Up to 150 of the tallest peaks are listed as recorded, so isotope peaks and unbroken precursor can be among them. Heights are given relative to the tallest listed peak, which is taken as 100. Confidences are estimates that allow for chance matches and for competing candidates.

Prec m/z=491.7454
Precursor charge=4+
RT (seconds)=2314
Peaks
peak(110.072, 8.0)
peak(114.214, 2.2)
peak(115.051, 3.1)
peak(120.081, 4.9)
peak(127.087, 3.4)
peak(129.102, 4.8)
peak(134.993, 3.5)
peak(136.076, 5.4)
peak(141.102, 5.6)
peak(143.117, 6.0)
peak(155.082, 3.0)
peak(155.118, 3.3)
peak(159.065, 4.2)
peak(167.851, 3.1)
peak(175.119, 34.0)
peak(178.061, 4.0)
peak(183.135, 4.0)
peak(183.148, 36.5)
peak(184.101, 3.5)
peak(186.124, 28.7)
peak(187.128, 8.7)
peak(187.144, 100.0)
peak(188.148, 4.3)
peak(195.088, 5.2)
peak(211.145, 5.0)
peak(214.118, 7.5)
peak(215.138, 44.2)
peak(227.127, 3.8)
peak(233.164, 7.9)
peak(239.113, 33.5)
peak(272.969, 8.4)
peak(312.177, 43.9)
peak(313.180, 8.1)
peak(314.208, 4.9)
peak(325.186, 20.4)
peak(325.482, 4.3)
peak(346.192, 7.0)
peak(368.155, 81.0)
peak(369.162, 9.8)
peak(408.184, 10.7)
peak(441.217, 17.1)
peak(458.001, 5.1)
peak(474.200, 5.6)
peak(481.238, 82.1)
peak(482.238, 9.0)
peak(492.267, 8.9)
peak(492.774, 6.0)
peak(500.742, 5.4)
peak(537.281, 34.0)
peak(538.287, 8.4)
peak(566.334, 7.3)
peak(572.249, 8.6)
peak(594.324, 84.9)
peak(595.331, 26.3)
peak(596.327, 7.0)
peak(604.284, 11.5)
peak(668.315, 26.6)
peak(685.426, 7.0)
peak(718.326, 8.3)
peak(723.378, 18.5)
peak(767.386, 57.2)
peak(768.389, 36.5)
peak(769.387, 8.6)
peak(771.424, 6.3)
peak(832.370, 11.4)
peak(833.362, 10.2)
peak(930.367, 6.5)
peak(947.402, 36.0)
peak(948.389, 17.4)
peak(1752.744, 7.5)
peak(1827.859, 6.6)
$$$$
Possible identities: {"THEIIPINVN(deam)NNYEHR": "70%", "THEIIPINVNN(deam)NYEHR": "30%"}
Same sequence; the site is what is uncertain.
Observed mass: 1962.952 Da
Marked peaks for the first candidate: 110.072 is imm. H; 136.076 is imm. Y; 175.119 is y1; 183.148 is internal-IP-CO; 186.124 is internal-NV-CO; 187.128 is internal-NV-CO 13C; 211.145 is internal-IP; 214.118 is internal-NV; 239.113 is b2; 312.177 is y2; 313.180 is y2 13C; 325.186 is internal-PIN; 346.192 is b6^2; 368.155 is b3; 441.217 is y3; 474.200 is y7^2; 481.238 is b4; 482.238 is b4 13C; 572.249 is y9-NH3^2; 594.324 is b5; 595.331 is b5 13C; 604.284 is y4; 718.326 is y5; 832.370 is y6; 930.367 is y7-NH3; 947.402 is y7

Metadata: organism=Homo sapiens. The peptides come from proteins digested with trypsin. Peptides were fragmented with HCD.